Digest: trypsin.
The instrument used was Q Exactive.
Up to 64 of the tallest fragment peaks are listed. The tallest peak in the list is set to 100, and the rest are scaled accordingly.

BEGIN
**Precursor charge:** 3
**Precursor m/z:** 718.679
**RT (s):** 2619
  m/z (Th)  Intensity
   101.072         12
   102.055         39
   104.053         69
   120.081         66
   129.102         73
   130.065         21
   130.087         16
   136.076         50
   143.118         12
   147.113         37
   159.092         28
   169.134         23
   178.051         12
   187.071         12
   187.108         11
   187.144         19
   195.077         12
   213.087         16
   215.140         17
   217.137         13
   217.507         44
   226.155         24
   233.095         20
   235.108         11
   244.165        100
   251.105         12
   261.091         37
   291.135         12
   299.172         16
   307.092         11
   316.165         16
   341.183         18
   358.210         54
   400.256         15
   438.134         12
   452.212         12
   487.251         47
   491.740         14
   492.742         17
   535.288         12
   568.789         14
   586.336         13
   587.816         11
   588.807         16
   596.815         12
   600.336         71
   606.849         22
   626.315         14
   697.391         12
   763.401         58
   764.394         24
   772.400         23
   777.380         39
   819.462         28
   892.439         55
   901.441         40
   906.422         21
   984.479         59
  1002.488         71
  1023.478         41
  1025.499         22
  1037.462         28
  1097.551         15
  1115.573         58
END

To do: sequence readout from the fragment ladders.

The precursor ion at m/z 718.679 carries charge 3+, so its neutral mass is 2153.015 Da.

y ions read from the C-terminal end; the starting point is water plus a proton (19.018):
y1 147.113: +128.095 = K
y2 244.165: +97.052 = P
y3 358.210: +114.045 = N
y4 487.251: +129.041 = E
y5 600.336: +113.085 = L/I
y6 763.401: +163.065 = Y
y7 892.439: +129.038 = E
Gap from the last y ion to MH+: 1261.58 = an unassigned stretch

b-ion ladder, read starting at the N-terminus, from a single proton (1.007):
b? 400.256: +399.249 = an unassigned stretch
b? 586.336: +186.080 = W
b? 772.400: +186.064 = a gap, perhaps W, or A + D, or E + G
b? 901.441: +129.041 = E
b? 1002.488: +101.047 = T
b? 1115.573: +113.085 = L/I

Across the two ladders, b 1115.573 to the complement of y 892.439: 147.02 = M(+15.99)

Partial sequence: <399.249>W<186.064>ETLM(ox)EYLENPK. I and L are not distinguished.

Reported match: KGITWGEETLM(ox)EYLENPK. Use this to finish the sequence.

- KGIT: calculated 399.248, observed 399.249
- GE: calculated 186.064, observed 186.064
Calculated mass 2153.035 Da; observed 2153.015 Da.

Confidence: probable, 90%
Marked peaks:
| m/z | ion |
|---|---|
| 147.113 | y1 |
| 244.165 | y2 |
| 358.210 | y3 |
| 487.251 | y4 |
| 600.336 | y5 |
| 763.401 | y6 |
| 892.439 | y7 |
| 400.256 | b4 |
| 586.336 | b5 |
| 772.400 | b7 |
| 901.441 | b8 |
| 1002.488 | b9 |
| 1115.573 | b10 |
| 129.102 | y1-H2O |
| 130.087 | y1-NH3 |
| 226.155 | y2-H2O |
| 341.183 | y3-NH3 |
| 984.479 | b9-H2O |
| 492.742 | b9-H2O(2+) |
| 187.071 | GE internal |
| 187.144 | IT-CO internal |
| 215.140 | IT internal |
| 102.055 | immonium E |
| 104.053 | immonium M |
| 136.076 | immonium Y |
| 159.092 | immonium W |